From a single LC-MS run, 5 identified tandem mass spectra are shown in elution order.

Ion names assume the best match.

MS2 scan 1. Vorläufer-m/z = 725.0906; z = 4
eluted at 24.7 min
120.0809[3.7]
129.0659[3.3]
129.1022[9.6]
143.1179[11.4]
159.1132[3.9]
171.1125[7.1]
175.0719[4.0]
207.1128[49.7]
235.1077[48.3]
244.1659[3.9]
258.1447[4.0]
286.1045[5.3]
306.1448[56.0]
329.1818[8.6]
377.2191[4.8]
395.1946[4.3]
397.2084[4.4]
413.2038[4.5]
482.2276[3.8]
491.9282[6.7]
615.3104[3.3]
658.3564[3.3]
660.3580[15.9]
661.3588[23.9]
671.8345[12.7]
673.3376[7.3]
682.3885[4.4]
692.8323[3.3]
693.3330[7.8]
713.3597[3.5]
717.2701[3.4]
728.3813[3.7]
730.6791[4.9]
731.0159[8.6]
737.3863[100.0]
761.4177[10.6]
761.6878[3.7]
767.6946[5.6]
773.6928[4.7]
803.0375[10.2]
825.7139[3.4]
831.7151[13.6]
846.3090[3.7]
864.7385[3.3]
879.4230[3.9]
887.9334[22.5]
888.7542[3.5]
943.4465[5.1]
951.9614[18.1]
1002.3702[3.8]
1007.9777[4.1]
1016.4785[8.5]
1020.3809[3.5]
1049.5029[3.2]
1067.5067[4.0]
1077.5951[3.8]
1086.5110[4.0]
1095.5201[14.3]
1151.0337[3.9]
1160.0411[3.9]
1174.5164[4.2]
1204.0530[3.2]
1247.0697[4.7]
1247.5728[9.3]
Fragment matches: y6 (761.42), y12 2+ (737.39), y12 3+ (491.93), y15 2+ +GED (887.93), y16 2+ +Q (951.96), y17 2+ +E (1016.48), y19 2+ +GT (1095.52), y19 3+ (730.68), y20 2+ +E (1160.04), y20 3+ (773.69), y22 2+ +SS (1247.07), y22 3+ (831.72), y23 3+ +V (864.74), b2 +SF (235.11), b3 +A (306.14), y1-H2O (129.10), y12-H2O 2+ (728.38), y15-NH3 2+ (879.42), y16-NH3 2+ (943.45), y17-NH3 2+ (1007.98), y19-H2O 2+ (1086.51), y20-H2O 2+ (1151.03), a2 (207.11), internal AV-CO (143.12), internal AV (171.11), internal SS (175.07), internal EK (258.14), internal PRSEKD (713.36), immonium F (120.08), y19 3+ M+1 (731.02), y22 2+ M+1 (1247.57)
Assignment: SFAVSSEGTEQGEDPRSEKDHSRPHK, fairly high
Calculated mass: 2896.3336 Da
Precursor error: -0.1 ppm
Explained intensity: 71%
Protein's organism: Homo sapiens

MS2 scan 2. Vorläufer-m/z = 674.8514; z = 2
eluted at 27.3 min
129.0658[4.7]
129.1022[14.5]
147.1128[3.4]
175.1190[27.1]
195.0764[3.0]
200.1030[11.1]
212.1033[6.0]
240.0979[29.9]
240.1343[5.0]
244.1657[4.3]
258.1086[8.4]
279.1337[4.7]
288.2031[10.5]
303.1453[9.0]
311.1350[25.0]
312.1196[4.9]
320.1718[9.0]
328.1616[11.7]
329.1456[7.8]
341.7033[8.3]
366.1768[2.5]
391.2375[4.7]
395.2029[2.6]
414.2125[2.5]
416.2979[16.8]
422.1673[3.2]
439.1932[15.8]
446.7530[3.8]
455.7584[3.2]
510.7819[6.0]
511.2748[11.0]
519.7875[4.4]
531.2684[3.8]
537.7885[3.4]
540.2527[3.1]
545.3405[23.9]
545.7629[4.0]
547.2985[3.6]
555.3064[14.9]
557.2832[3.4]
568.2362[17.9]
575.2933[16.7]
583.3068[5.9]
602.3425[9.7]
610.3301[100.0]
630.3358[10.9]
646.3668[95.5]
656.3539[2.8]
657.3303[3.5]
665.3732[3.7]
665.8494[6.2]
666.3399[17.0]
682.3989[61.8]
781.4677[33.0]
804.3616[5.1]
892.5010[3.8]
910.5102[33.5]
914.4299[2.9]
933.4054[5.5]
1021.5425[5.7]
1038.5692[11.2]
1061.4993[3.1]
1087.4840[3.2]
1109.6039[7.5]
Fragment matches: y1 +R (175.12), y2 +L (288.20), y3 +K (416.30), y4 +E (545.34), y5 +H (682.40), y5 2+ (341.70), y6 +V (781.47), y6 2+ (391.24), y7 +E (910.51), y7 2+ (455.76), y8 +Q (1038.57), y8 2+ (519.79), y9 +A (1109.60), y9 2+ (555.31), b2 +[Gln->pyro-Glu]-QQ (240.10), b3 +A (311.14), b4 +Q (439.19), b5 +E (568.24), b7 +VH (804.36), b8 +E (933.41), b9 +K (1061.50), y5-NH3 (665.37), y7-H2O (892.50), y7-H2O 2+ (446.75), y8-NH3 (1021.54), y8-H2O 2+ (510.78), y8-NH3 2+ (511.27), y10-H2O 2+ (610.33), b4-NH3 (422.17), a2 (212.10), p-H2O 2+ (665.85), p-NH3 2+ (666.34), internal QA (200.10), internal QE (258.11), internal QAQ (328.16), internal AQE (329.15), internal EVH (366.18), internal HEK (395.20)
Assignment: [Gln->pyro-Glu]-QQAQEVHEKLR, high
Calculated mass: 1347.6895 Da
Precursor error: -0.9 ppm
Explained intensity: 71%
Protein's organism: Homo sapiens

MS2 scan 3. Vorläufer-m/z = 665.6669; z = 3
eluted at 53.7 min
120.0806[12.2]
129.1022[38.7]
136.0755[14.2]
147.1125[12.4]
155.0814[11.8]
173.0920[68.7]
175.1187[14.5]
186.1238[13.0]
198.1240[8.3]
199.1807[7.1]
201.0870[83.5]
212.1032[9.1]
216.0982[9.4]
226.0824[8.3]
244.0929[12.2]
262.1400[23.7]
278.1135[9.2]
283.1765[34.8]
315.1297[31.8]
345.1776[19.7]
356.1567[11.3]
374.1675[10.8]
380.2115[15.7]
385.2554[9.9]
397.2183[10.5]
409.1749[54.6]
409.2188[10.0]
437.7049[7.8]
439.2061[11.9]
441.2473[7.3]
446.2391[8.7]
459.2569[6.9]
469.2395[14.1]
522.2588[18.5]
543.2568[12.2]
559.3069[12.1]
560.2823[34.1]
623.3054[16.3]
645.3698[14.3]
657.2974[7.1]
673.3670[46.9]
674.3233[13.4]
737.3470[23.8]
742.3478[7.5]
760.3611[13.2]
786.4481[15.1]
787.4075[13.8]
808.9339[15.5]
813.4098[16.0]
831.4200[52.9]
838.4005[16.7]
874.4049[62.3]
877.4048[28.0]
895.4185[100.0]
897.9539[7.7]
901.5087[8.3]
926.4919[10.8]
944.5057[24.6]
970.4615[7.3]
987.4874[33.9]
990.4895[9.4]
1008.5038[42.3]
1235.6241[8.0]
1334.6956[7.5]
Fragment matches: y1 +K (147.11), y2 +D (262.14), y3 +M[Oxidation] (409.17), y4 +I (522.26), y5 +T (623.31), y6 +N (737.35), y7 +T (838.40), y8 +G (895.42), y9 +L (1008.50), y11 +NI (1235.62), y16 2+ (897.95), b2 +AE (201.09), b3 +N (315.13), b7 (760.36), b8 +N (874.40), b8 2+ (437.70), b9 +I (987.49), y1-H2O (129.10), y3-CH4SO (345.18), y5-CH4SO (559.31), y8-CH4SO (831.42), y8-H2O (877.40), y8-H2O 2+ (439.21), y9-CH4SO (944.51), y9-H2O (990.49), y12-CH4SO (1334.70), b7-H2O (742.35), b9-NH3 (970.46), a2 (173.09), internal PG (155.08), internal GK (186.12), internal NP (212.10), internal TN (216.10), internal EN-H2O (226.08), internal EN (244.09), internal YN (278.11), internal PGK (283.18), internal GTNT (374.17), internal NPGK (397.22), internal PGKY (446.24), internal PGKYN (560.28), internal PGKYNI (673.37), immonium Y (136.08)
Assignment: AENPGKYNILGTNTIM[Oxidation]DK, high
Calculated mass: 1993.9779 Da
Precursor error: +0.5 ppm
Explained intensity: 82%
Protein's organism: Homo sapiens

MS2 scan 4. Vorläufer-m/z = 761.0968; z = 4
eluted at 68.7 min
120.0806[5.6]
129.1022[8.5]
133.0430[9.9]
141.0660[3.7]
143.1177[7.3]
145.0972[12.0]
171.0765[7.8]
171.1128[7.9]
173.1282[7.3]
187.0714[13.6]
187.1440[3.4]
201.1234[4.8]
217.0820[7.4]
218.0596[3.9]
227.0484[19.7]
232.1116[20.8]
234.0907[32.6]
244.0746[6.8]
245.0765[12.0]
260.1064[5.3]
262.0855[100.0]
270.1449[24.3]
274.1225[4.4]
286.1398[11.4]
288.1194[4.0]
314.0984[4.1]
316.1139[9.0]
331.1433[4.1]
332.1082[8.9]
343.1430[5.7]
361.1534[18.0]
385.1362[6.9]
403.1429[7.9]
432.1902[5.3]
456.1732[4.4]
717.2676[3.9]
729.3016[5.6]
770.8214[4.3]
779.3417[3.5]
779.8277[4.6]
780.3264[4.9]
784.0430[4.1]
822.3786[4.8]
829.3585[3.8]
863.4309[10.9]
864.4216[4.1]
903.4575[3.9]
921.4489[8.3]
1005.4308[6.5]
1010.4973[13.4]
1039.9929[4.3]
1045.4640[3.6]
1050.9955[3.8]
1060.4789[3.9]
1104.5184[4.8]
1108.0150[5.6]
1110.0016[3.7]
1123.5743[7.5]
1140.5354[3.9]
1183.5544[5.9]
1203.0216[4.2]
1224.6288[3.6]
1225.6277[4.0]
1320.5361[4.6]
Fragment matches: y8 (863.43), y9 +F (1010.50), y10 +L (1123.57), y11 +T (1224.63), y18 2+ (1039.99), y19 2+ +E (1104.52), y21 2+ +SA (1183.55), b2 +TC[Carbamidomethyl] (262.09), b3 +V (361.15), b4 +A (432.19), y2-H2O (171.11), b2-H2O (244.07), b3-H2O (343.14), a2 (234.09), internal VAD (286.14), internal ESA (288.12), internal DES-H2O (314.10), internal ADE (316.11), internal C[Carbamidomethyl]VA (331.14), internal DES (332.11), internal ADES (403.14), immonium F (120.08), immonium C(cam) (133.04), y11 M+1 (1225.63)
Assignment: TC[Carbamidomethyl]VADESAENC[Carbamidomethyl]DKSLHTLFGDKLC[Carbamidomethyl]TVA, fairly high
Calculated mass: 3040.3576 Da
Precursor error: +0.2 ppm
Explained intensity: 52%
Protein's organism: Homo sapiens

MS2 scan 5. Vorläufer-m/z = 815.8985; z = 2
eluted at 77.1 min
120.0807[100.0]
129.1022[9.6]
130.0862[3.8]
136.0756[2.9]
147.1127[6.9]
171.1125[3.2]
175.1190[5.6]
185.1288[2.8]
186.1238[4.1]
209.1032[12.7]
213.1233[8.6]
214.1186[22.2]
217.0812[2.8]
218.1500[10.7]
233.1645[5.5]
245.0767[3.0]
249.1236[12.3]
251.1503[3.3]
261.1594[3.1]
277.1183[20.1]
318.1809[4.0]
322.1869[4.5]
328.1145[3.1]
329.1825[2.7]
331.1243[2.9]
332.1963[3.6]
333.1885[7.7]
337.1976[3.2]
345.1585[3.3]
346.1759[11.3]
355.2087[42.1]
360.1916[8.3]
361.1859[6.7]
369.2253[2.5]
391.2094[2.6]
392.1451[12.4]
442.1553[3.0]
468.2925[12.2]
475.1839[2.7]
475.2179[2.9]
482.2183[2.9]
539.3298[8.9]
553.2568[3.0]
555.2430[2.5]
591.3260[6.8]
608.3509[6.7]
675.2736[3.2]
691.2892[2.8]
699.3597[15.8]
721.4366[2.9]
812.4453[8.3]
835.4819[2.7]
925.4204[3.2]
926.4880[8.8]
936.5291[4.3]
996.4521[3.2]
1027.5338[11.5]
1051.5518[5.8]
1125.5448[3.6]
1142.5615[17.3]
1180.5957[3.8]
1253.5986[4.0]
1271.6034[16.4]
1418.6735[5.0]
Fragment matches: y1 +K (147.11), y2 +A (218.15), y3 +H (355.21), y4 +I (468.29), y5 +A (539.33), y6 +C[Carbamidomethyl] (699.36), y7 +L (812.45), y8 +N (926.49), y9 +T (1027.53), y10 +D (1142.56), y11 +E (1271.60), y12 +F (1418.67), b2 +[Acetyl]-GL (213.12), b3 +F (360.19), y1-H2O (129.10), y1-NH3 (130.09), y3-H2O (337.20), y10-NH3 (1125.54), y11-H2O (1253.60), a2 (185.13), a3 (332.20), internal HA (209.10), internal DT (217.08), internal LF-CO (233.16), internal ED (245.08), internal FE-CO (249.12), internal IH (251.15), internal LF (261.16), internal FE (277.12), internal AIH (322.19), internal TNL (329.18), internal DTN (331.12), internal LC[Carbamidomethyl]A (345.16), internal FED (392.15), internal C[Carbamidomethyl]AIH (482.22), immonium F (120.08)
Assignment: [Acetyl]-GLFEDTNLC[Carbamidomethyl]AIHAK, high
Calculated mass: 1629.7821 Da
Precursor error: +0.2 ppm
Explained intensity: 75%

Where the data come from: Sampled organism(s): Homo sapiens. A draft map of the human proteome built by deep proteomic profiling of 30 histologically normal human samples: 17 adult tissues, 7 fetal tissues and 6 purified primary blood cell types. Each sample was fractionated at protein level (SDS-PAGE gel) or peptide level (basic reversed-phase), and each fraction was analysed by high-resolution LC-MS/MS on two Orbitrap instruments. These are HCD spectra.